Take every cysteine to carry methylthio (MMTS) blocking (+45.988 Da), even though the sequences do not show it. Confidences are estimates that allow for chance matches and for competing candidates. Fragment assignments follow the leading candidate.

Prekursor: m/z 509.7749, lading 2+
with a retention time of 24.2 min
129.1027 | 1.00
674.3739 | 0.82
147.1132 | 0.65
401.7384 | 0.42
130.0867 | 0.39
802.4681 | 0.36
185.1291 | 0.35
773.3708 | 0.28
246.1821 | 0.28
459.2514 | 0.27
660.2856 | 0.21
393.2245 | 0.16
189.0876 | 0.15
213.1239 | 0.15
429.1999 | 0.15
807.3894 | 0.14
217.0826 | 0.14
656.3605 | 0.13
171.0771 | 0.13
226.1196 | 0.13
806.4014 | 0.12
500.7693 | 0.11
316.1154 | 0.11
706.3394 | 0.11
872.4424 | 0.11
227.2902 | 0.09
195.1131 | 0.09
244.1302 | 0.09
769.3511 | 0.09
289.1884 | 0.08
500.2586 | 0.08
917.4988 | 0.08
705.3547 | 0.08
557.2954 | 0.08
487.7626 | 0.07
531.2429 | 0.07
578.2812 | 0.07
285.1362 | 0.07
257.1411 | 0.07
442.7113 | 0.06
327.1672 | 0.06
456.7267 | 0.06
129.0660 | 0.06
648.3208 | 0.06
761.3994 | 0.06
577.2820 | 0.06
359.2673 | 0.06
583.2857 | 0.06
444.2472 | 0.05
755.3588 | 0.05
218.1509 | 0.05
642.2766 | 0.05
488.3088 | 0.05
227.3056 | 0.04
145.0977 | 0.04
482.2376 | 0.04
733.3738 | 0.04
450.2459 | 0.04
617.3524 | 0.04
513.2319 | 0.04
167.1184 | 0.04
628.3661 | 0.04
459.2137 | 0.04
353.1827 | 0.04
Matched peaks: y(1) +K = 147.1132 | y(2) +V = 246.1821 | y(3) +I = 359.2673 | y(4) +E = 488.3088 | y(5) +E = 617.3524 | y(6) +G = 674.3739 | y(7) +K = 802.4681 | y(7)++ = 401.7384 | y(8) +D = 917.4988 | y(8)++ = 459.2514 | b(2) +TD = 217.0826 | b(5) +KGE = 531.2429 | b(6) +E = 660.2856 | b(7) +I = 773.3708 | b(8) +V = 872.4424 | y(1)-H2O = 129.1027 | y(1)-NH3 = 130.0867 | y(6)-H2O = 656.3605 | y(7)-NH3++ = 393.2245 | y(8)-H2O++ = 450.2459 | b(3)-H2O = 327.1672 | b(5)-H2O = 513.2319 | b(6)-H2O = 642.2766 | b(7)-H2O = 755.3588 | a(2) = 189.0876 | precursor-H2O++ = 500.7693 | internal-DK = 244.1302 | internal-GEE = 316.1154 | internal-GEEI = 429.1999
Likeliest peptide: TDKGEEIVK
Confidence: very high
Modifications: none; Formula: C43H75N11O17; Calculated monoisotopic mass: 1017.5342 Da; Precursor mass error: +1.0 ppm; Explained intensity: 69%; Precursor neutral mass: 1017.535 Da

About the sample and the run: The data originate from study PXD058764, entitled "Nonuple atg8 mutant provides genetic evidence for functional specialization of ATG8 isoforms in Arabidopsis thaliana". The biological material was derived from Arabidopsis thaliana. Conditions of this sample: strain: Col-0; material: seedlings, 7-day-old; extract: streptavidin pull-down of biotinylated proteins, on-bead trypsin digest. Enzyme: trypsin. The measurements used Orbitrap Exploris 480 as the mass spectrometer and HCD for fragmentation.